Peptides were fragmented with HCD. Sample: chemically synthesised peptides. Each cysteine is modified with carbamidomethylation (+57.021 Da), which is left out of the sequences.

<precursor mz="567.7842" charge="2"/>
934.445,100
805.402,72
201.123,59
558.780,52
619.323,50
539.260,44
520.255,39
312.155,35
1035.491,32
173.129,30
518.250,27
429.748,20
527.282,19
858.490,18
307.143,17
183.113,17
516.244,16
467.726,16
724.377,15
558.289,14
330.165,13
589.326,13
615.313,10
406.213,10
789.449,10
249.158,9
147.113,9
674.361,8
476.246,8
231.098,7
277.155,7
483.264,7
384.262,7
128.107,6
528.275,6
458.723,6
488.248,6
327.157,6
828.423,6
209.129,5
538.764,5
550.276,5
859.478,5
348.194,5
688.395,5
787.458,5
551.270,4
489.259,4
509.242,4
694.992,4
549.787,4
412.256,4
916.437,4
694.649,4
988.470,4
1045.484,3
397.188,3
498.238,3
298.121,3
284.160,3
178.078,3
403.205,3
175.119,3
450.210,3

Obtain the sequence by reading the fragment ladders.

Charge 2+ and m/z 567.7842 put the neutral mass of the precursor at 1133.554 Da.

y series from the C-terminal end, starting value H2O + H+ (19.018):
y1 147.113: +128.095 = K
y2 307.143: +160.030 = C(+57.02)
y3 406.213: +99.070 = V
y4 520.255: +114.042 = N
y5 619.323: +99.068 = V
y6 805.402: +186.079 = W
y7 934.445: +129.043 = E
y8 1035.491: +101.046 = T
End of the y ladder to MH+: 99.07 = V

With a proton (1.007) as the starting point, the b ladder from the N-terminus reads:
b2 201.123: +200.116 = maybe L/I + S, or T + V; order not shown
b3 330.165: +129.042 = E
b4 516.244: +186.079 = W
b5 615.313: +99.069 = V
b7 828.423: +213.110 = maybe G + R, or N + V; order not shown
Step from the final b ion to the whole peptide (MH+ - H2O): 288.13 = maybe C(+57.02) + K; order not shown

It matches VTEWVNVCK, which is 1133.554 Da by calculation.

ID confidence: 0.99
Explained peaks: 147.113 -> y1 | 307.143 -> y2 | 406.213 -> y3 | 520.255 -> y4 | 619.323 -> y5 | 805.402 -> y6 | 403.205 -> y6++ | 934.445 -> y7 | 467.726 -> y7++ | 1035.491 -> y8 | 518.250 -> y8++ | 201.123 -> b2 | 330.165 -> b3 | 516.244 -> b4 | 615.313 -> b5 | 828.423 -> b7 | 916.437 -> y7-H2O | 458.723 -> y7-H2O++ | 509.242 -> y8-H2O++ | 183.113 -> b2-H2O | 312.155 -> b3-H2O | 498.238 -> b4-H2O | 173.129 -> a2 | 488.248 -> a4 | 558.780 -> parent-H2O++ | 231.098 -> int. TE